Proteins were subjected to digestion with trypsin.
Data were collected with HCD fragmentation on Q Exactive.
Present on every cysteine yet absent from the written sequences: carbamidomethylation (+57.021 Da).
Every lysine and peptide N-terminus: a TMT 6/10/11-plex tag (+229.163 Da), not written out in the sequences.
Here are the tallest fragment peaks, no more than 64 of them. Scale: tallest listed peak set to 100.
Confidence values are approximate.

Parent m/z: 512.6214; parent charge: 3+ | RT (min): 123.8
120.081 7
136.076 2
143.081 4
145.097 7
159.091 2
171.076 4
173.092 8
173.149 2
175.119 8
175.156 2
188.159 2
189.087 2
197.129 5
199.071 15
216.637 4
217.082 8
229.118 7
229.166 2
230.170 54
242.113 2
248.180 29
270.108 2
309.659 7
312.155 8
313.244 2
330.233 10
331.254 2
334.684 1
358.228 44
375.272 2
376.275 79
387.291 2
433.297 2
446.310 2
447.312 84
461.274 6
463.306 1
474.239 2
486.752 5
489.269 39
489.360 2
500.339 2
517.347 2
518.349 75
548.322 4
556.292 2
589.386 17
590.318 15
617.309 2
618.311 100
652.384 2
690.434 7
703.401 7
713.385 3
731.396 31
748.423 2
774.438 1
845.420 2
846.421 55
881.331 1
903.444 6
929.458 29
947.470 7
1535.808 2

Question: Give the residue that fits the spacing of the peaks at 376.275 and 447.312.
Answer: For a gap of 71.037, the match is alanine (A), with residue mass 71.037.

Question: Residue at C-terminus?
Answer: The residue is lysine (K).

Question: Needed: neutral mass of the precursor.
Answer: Take the m/z, subtract 1.00728, multiply what remains by 3, and you get 1534.842 Da.

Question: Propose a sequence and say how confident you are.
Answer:
1) QMELDTAAAK [0.99]

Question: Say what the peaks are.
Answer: 143.081 [int(AA)]; 145.097 [int(TA-CO)]; 173.092 [int(TA)]; 189.087 [int(DT-CO)]; 199.071 [int(DT-H2O)]; 217.082 [int(DT)]; 229.118 [int(LD)]; 230.170 [cleaved tag]; 330.233 [a1]; 358.228 [b1]; 376.275 [y1]; 447.312 [y2]; 461.274 [a2]; 489.269 [b2]; 500.339 [y3-H2O]; 518.349 [y3]; 589.386 [y4]; 590.318 [a3]; 618.311 [b3]; 690.434 [y5]; 703.401 [a4]; 713.385 [b4-H2O]; 731.396 [b4]; 846.421 [b5]; 929.458 [b6-H2O]; 947.470 [b6]

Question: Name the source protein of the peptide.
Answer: RelA-associated inhibitor (PPP1R13L, Q8WUF5), residues 29 to 38.